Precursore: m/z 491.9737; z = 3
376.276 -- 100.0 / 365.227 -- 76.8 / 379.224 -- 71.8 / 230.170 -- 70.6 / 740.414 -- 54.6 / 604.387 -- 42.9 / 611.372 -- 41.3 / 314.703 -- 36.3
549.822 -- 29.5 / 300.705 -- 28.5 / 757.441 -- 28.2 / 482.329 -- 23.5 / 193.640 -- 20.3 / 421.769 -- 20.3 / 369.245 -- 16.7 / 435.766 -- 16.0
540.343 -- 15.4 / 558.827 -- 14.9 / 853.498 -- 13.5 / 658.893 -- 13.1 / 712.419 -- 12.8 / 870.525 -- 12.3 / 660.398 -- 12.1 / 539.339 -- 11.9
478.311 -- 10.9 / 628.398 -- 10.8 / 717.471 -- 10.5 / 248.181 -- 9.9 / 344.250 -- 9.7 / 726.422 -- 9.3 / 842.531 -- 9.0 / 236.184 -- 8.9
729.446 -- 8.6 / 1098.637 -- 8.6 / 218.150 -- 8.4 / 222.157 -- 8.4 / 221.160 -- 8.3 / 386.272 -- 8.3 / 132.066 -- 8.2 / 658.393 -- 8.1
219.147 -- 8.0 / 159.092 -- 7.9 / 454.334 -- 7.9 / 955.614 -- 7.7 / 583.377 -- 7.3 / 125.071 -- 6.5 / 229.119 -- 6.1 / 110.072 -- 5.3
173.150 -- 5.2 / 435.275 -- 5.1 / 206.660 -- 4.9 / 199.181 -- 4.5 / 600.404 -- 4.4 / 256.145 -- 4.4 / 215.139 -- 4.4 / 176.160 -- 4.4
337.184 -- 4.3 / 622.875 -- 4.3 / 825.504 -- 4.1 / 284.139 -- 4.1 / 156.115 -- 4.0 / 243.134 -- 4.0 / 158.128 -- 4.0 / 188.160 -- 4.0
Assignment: (tmt)-RLEELLDK(tmt)
Certainty: toss-up, 60%
Other candidates: (tmt)-RIEELVEK(tmt), long shot, 35%
Peak assignments, assuming the first: y1 376.276, y3 604.387, y4 717.471, b1 386.272, b1^2+ 193.640, b3 628.398, b3^2+ 314.703, b4 757.441, b4^2+ 379.224, b5 870.525, b5^2+ 435.766, b7 1098.637, b7^2+ 549.822, b2-17 482.329, b3-17 611.372, b4-17 740.414, b5-17 853.498, a3 600.404, a4 729.446, a5 842.531, internal-LE-28 215.139, internal-LD 229.119, internal-LE 243.134, intact tag 230.170

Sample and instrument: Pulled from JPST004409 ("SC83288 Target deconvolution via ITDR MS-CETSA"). In terms of species, the sample is from Plasmodium falciparum. Conditions of this sample: run type: fraction series; material: live cells; treatment: SC83288 dose series and vehicle (DMSO); thermal challenge temperature: 37 °C; TMT channels: 10-point SC83288 concentration range and DMSO; fraction: 8. Proteins were proteolysed with trypsin. MS2 spectra: HCD, acquired on Q Exactive.